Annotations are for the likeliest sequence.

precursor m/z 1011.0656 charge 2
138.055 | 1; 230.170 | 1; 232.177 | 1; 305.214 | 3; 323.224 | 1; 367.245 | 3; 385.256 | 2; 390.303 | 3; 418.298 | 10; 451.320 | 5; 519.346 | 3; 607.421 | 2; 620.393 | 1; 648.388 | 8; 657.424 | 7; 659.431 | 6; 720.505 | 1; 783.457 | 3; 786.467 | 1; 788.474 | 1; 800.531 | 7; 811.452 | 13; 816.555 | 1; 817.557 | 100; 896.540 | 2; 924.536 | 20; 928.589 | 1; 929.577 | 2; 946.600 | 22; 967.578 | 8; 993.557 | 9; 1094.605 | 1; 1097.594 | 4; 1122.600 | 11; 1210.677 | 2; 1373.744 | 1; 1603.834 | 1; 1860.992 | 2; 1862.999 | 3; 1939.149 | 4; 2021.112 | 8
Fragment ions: tag ion = 305.214, PLR internal = 367.245, a1 = 390.303, b1 = 418.298, y1 = 451.320, b2 = 519.346, y2 = 607.421, a3 = 620.393, b3 = 648.388, y3 = 720.505, a4 = 783.457, y4-NH3 = 800.531, b4 = 811.452, y4 = 817.557, a5 = 896.540, b5 = 924.536, y5-H2O = 928.589, y5-NH3 = 929.577, y5 = 946.600, y6 = 1097.594, y7 = 1210.677, y8 = 1373.744, y10 = 1603.834, parent = 2021.112
Matches:
* [TMTpro]-ITEYLC[Trioxidation]EPLRK[TMTpro]	90%
Error: +0.3 ppm
Share of listed intensity explained: 78%

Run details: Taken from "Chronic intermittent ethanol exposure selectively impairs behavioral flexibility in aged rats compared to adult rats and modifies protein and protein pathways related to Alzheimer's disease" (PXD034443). The specimen is from Rattus norvegicus. Sample conditions: material: hippocampus; time: aged (70 weeks old at start); tmt mix: ethanol gavage and water gavage rats; fraction: 17. Cleavage enzyme: trypsin. The instrument was Q Exactive HF.